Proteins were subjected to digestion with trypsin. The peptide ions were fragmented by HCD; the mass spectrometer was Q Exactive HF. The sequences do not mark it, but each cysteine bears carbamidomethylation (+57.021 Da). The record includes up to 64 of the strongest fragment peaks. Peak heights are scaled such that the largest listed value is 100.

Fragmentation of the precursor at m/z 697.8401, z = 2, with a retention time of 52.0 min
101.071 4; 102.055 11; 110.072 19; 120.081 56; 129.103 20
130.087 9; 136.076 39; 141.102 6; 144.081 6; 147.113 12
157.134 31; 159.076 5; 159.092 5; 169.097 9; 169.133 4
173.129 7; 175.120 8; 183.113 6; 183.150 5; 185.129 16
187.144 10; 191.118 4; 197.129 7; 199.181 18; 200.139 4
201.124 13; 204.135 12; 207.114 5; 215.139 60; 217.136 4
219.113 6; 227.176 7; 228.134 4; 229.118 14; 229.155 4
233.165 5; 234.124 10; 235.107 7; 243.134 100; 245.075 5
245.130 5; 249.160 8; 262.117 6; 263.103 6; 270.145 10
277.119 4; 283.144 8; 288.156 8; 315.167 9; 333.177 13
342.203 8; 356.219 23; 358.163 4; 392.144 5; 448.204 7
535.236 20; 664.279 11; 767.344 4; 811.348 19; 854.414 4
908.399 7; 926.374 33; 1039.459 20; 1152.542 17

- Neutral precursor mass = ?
  Applying (m/z − 1.00728) × 2 yields 1393.666 Da.

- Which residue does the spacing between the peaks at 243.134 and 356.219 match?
  The observed gap, 113.085, agrees with the residue mass of leucine or isoleucine (L/I), 113.084.

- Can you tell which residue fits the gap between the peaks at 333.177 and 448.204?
  Here the gap is 115.027, a match for aspartate (D) with its residue mass of 115.027.

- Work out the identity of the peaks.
    147.113 y1 +K
  204.135 y2 +G
  333.177 y3 +E
  448.204 y4 +D
  535.236 y5 +S
  664.279 y6 +E
  811.348 y7 +F
  926.374 y8 +D
  1039.459 y9 +L
  1152.542 y10 +L
  243.134 b2 +LE
  356.219 b3 +L
  129.103 y1-H2O
  130.087 y1-NH3
  315.167 y3-H2O
  215.139 a2
  199.181 internal-LL-CO
  201.124 internal-LD-CO
  227.176 internal-LL
  229.118 internal-LD
  235.107 internal-DF-CO
  245.075 internal-DE
  263.103 internal-DF
  277.119 internal-FE
  342.203 internal-LLD
  392.144 internal-DFE
  102.055 imm E
  120.081 imm F

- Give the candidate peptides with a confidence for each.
  LELLDFESDEGK (almost certain)

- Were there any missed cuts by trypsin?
  There are none.

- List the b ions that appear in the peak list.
  b2 and b3.

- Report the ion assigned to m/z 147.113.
  That peak, m/z 147.113, is y1: the last residue (K), charge 1+.

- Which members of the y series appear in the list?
  y1, y2, y3, y4, y5, y6, y7, y8, y9 and y10.